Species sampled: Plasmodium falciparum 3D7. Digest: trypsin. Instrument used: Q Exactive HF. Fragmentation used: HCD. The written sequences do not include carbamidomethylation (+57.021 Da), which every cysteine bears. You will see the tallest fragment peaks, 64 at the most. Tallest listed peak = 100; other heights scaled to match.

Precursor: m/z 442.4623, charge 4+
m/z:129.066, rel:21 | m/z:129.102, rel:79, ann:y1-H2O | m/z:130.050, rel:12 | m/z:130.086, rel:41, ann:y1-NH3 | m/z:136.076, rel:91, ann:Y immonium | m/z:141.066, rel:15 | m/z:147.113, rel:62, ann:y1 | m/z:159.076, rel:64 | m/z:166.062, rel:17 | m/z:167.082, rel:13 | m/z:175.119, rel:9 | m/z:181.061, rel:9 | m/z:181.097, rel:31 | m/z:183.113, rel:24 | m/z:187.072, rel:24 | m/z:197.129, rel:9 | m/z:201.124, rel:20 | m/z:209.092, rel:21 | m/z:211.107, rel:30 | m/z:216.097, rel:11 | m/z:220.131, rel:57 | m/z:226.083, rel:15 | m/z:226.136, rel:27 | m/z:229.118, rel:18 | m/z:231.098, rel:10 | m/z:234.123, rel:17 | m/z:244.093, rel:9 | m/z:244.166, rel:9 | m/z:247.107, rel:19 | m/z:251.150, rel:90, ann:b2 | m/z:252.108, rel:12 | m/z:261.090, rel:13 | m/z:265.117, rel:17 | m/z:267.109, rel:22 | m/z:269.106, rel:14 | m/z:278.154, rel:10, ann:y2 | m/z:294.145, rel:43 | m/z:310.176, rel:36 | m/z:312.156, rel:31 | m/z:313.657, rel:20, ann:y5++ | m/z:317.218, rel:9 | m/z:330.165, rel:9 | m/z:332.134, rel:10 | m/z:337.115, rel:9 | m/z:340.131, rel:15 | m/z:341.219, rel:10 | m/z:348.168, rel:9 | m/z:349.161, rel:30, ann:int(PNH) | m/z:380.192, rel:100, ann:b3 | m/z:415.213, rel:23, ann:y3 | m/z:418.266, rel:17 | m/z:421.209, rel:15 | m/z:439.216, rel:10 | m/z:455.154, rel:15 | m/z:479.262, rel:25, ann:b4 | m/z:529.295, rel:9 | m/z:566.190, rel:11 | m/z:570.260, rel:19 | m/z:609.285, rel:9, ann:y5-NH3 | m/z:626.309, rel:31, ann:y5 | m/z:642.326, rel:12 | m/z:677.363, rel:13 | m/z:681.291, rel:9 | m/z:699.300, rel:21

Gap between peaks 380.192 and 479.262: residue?
Observed difference: 99.070. Matching residue: valine (V). Residue mass: 99.068.

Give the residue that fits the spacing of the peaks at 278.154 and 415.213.
Difference 137.059, in line with histidine (H) (residue mass 137.059).

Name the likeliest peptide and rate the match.
LHEVQQNEYPNHMK 99%